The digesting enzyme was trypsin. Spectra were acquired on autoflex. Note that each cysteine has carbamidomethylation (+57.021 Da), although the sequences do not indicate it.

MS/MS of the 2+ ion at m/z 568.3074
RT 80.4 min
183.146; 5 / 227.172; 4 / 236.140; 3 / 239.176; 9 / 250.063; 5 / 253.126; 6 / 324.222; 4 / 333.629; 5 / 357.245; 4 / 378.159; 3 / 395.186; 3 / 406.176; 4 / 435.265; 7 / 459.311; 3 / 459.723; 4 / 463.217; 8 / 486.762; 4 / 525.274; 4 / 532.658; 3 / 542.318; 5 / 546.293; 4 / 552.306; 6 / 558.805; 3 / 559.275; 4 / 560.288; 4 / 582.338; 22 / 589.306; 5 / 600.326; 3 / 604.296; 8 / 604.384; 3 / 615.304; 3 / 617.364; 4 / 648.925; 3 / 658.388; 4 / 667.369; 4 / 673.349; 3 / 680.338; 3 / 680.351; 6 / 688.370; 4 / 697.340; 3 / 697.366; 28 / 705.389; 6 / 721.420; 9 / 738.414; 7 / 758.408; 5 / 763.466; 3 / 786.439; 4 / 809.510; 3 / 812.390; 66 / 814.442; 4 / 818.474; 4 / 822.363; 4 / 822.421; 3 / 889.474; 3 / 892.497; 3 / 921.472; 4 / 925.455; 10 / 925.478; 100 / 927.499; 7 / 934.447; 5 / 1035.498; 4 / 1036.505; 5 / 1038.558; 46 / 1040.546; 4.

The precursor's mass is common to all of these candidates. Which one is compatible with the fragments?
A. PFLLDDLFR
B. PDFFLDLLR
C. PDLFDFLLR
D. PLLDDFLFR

PLLDDFLFR, listed as D.

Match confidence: near certain, 99%
Peak annotations: a2 (183.146); b3 (324.222); y3 (435.265); y4 (582.338); y5-NH3 (680.338); y5 (697.366); a7 (786.439); y6 (812.390); b7 (814.442); y7 (925.478); y8 (1038.558)